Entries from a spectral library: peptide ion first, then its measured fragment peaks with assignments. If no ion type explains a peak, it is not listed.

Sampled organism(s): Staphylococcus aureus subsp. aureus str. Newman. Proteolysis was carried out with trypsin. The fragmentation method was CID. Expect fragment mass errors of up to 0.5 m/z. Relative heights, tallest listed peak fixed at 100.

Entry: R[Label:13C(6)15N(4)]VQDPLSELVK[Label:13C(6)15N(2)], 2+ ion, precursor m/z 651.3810
'254.13': 5 = y2, '367.35': 6 = y3, '394.39': 5 = b3, '459.30': 18 = b8-H2O 2+, '491.30': 7 = b4-H2O, '509.29': 97 = b4, '583.41': 5 = y5, '606.37': 5 = b5
'642.24': 46 = p-H2O 2+, '719.39': 18 = b6, '788.48': 6 = b7-H2O, '793.53': 100 = y7, '794.45': 12 = y7 13C, '935.54': 48 = b8, '936.56': 6 = b8 13C, '1048.61': 46 = b9
'1049.51': 4 = b9 13C, '1147.70': 41 = b10, '1148.71': 7 = b10 13C
Posterior probability: 99%

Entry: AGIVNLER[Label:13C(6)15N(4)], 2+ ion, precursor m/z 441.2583
'185.11': 5 = y1, '242.15': 28 = b3, '296.29': 3 = y2-H2O, '313.24': 17 = a4, '314.22': 22 = y2, '320.85': 3 = y5 2+, '341.25': 21 = b4, '377.22': 34 = y6 2+
'405.83': 6 = y7 2+, '410.24': 6 = y3-NH3, '427.30': 15 = y3, '455.38': 3 = b5, '523.33': 5 = y4-H2O, '540.41': 8 = a6, '541.40': 93 = y4, '551.35': 14 = b6-NH3
'568.38': 7 = b6, '640.47': 100 = y5, '680.39': 4 = b7-NH3, '697.45': 6 = b7, '810.61': 3 = y7
Posterior probability: 99%

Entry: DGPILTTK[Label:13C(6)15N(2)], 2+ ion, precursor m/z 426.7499
'256.18': 7 = y2, '340.67': 100 = y6 2+, '355.27': 10 = a4, '357.24': 31 = y3, '365.18': 18 = b4-H2O, '369.22': 12 = y7 2+, '383.27': 7 = b4, '417.64': 78 = p-H2O 2+
'452.28': 5 = y4-H2O, '470.34': 46 = y4, '478.26': 18 = b5-H2O, '496.31': 13 = b5, '579.44': 6 = b6-H2O, '583.44': 13 = y5, '662.51': 4 = y6-H2O, '680.46': 19 = y6
Posterior probability: 98%

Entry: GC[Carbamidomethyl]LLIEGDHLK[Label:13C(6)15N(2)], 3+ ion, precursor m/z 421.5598
'217.99': 7 = b2, '331.19': 3 = b3, '372.29': 2 = b7 2+, '405.38': 6 = y3, '444.22': 2 = b4, '466.74': 21 = y8 2+, '498.09': 19 = b9 2+, '523.22': 100 = y9 2+
'577.40': 2 = y5, '706.40': 4 = y6, '819.55': 3 = y7
Posterior probability: 99%

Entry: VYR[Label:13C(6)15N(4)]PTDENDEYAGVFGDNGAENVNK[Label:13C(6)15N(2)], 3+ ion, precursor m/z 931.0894
'611.42': 11 = y5, '732.57': 12 = b12 2+, '739.49': 19 = y7, '760.88': 35 = b13 2+, '782.11': 12 = y15 2+, '810.57': 100 = b14 2+, '853.59': 16 = y8, '912.88': 26 = b16 2+
'968.58': 23 = y9, '1008.60': 15 = y10-NH3, '1025.38': 72 = y10 or y19 2+, '1155.80': 50 = b21 2+, '1172.71': 56 = y11, '1173.64': 22 = y11 13C, '1182.19': 14 = y22 2+, '1229.67': 12 = b10
'1230.74': 10 = b10 13C, '1262.42': 68 = b23 2+, '1319.50': 27 = b24 2+, '1328.81': 13 = y13, '1463.75': 9 = b12
Posterior probability: 99%